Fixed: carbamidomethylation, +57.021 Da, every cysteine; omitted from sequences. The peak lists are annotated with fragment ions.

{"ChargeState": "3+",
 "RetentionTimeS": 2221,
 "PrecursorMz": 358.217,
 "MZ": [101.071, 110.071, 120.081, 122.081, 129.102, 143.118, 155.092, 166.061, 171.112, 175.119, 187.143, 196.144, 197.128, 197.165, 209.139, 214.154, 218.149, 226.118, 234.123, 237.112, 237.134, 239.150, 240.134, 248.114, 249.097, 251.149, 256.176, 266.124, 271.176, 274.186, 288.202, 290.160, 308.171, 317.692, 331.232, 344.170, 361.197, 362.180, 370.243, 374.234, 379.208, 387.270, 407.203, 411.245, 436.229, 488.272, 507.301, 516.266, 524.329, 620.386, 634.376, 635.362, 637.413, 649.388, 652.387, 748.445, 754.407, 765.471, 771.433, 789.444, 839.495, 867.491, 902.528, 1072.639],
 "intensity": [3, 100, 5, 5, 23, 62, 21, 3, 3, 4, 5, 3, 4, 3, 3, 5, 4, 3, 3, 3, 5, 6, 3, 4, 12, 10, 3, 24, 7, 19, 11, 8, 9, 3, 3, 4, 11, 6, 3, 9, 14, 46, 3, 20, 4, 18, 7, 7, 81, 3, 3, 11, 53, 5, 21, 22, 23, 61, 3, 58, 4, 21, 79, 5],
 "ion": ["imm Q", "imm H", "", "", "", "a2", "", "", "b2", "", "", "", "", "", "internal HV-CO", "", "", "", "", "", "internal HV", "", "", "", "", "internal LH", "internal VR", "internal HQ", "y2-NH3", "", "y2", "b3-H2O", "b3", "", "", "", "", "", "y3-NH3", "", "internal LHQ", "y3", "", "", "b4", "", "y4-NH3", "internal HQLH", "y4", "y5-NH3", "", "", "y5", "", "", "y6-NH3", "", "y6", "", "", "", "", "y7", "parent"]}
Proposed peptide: GLHQLHVRL
Estimated confidence: secure
Chemical formula: C48H81N17O11
Calculated mass: 1071.6301 Da
Intensity explained: 64%
Backbone bonds with an ion: 6 of 8
Protein match: C-type lectin domain family 11 member A (CLEC11A, Q9Y240)
Position in protein: 121-129
Residues the ladder does not order: G1-L2, R8-L9

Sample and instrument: Recorded for this sample: organism: Homo sapiens infected with Mycobacterium bovis BCG; strain: THP-1; material: macrophage-like cells (PMA-differentiated); treatment: infection with BCG-GFP; extract: HLA class I-bound peptides (W6/32 immunoprecipitation); fraction: pooled odd HPLC fractions. No protease step here; the peptides were measured undigested. Instrument = Orbitrap Fusion Lumos.